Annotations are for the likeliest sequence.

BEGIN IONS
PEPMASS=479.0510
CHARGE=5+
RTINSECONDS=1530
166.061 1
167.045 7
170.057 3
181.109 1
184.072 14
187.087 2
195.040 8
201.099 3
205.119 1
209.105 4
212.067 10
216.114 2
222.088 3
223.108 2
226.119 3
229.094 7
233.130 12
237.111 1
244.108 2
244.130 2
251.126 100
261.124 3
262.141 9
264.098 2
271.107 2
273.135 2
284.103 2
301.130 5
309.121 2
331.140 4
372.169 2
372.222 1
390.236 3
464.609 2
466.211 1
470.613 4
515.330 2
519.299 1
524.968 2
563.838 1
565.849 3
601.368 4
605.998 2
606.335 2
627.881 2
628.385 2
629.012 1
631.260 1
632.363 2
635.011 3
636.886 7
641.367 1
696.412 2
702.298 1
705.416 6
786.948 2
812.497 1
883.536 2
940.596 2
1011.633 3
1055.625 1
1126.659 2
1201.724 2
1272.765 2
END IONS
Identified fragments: y2 +DK = 262.141 | y3 +K = 390.236 | y9^2+ = 515.330 | y10^2+ +T = 565.849 | y11 +A = 1201.724 | y11^2+ = 601.368 | y12 +A = 1272.765 | y12^2+ = 636.886 | y13^2+ +H = 705.416 | y13^3+ = 470.613 | y14^2+ +Y = 786.948 | y14^3+ = 524.968 | y16^3+ +GW = 605.998 | y17^3+ +S = 635.011 | b2 +NN = 229.094 | y2-18 = 244.130 | y3-18 = 372.222 | y7-17 = 812.497 | y9-18 = 1011.633 | y12-18^2+ = 627.881 | y13-18^2+ = 696.412 | b2-17 = 212.067 | b3-17 = 309.121 | a2 = 201.099 | int SGW = 331.140 | int YHA = 372.169 | y16^3+ isotope = 606.335 | y12-18^2+ isotope = 628.385
Top hit: NNPYSGWYHAATTVRLAVKDK, 99%
Matched intensity: 31% | Bond coverage: 11 of 20 | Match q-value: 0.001 | Source protein: Uncharacterized protein (NITMOv2_4476, A0A0K2GIT2) | Protein positions: 117-137 | Residues the ladder does not order: P3-Y4, G6-W7, T13-V18, D20-K21

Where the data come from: The sample was taken from Nitrospira moscoviensis. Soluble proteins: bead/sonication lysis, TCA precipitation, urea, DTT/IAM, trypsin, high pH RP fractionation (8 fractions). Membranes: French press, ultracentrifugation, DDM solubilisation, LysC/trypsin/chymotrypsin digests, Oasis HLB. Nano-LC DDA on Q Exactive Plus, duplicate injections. The sample: strain: M-1; genome: NZ_CP011801.1; material: cells; medium: NOB mineral salts medium with nitrite; setting: membrane bioreactor, steady state; extract: membrane protein fraction (DDM solubilised). Cleaved with trypsin.